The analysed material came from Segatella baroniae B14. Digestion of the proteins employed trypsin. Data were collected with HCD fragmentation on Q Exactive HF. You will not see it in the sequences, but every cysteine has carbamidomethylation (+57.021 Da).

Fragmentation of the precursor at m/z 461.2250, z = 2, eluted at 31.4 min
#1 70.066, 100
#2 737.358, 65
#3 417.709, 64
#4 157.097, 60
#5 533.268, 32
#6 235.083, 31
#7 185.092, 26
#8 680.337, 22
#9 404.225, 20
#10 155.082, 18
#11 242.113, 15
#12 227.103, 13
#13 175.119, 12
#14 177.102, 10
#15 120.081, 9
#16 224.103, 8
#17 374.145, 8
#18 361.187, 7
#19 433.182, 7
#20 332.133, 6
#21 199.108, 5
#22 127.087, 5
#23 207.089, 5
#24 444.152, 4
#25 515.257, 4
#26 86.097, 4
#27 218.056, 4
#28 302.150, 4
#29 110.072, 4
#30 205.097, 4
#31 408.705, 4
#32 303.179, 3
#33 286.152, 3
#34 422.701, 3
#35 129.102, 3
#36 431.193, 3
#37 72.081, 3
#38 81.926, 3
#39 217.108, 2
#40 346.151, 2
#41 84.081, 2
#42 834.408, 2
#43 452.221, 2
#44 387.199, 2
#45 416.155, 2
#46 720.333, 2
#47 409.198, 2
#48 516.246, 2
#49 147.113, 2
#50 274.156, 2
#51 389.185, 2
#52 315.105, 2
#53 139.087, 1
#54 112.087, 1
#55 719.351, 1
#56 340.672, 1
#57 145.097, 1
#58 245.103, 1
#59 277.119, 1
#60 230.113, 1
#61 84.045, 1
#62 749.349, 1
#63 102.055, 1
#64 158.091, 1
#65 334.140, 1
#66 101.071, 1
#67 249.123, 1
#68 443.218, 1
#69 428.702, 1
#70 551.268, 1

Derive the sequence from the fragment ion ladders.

Precursor (2+) at m/z 461.2250: neutral mass 920.435 Da.

With water plus a proton (19.018) as the starting point, the y ladder from the C-terminus reads:
y1 175.119: +156.101 = R
y2 303.179: +128.060 = Q
y3 404.225: +101.046 = T
y4 533.268: +129.043 = E
y5 680.337: +147.069 = F
y6 737.358: +57.021 = G
y7 834.408: +97.050 = P
What is left from the last y ion to MH+: 87.03 = S

Stepping through the b ions from the N-terminus, beginning from a proton (1.007):
b2 185.092: +184.085 = a gap that could be P + S
b3 242.113: +57.021 = G
b4 389.185: +147.072 = F

Peptide match SPGFETQR; calc. mass 920.435 Da.

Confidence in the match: very strong, 99%
Ions assigned: {"y1": 175.119, "y2": 303.179, "y3": 404.225, "y4": 533.268, "y5": 680.337, "y5 2+": 340.672, "y6": 737.358, "y7": 834.408, "y7 2+": 417.709, "b2": 185.092, "b3": 242.113, "b4": 389.185, "y1-NH3": 158.091, "y2-NH3": 286.152, "y3-NH3": 387.199, "y4-H2O": 515.257, "y4-NH3": 516.246, "y6-H2O": 719.351, "y6-NH3": 720.333, "y7-H2O 2+": 408.705, "y7-NH3 2+": 409.198, "b3-H2O": 224.103, "a2": 157.097, "a4": 361.187, "p-H2O 2+": 452.221, "int PG-CO": 127.087, "int PG": 155.082, "int GF-CO": 177.102, "int GF": 205.097, "int TQ": 230.113, "int FE-CO": 249.123, "int FE": 277.119, "int PGF": 302.150, "int GFE": 334.140, "int PGFE": 431.193, "immonium P": 70.066, "immonium E-H2O": 84.045, "immonium Q": 101.071, "immonium E": 102.055, "immonium R-NH3": 112.087, "immonium F": 120.081}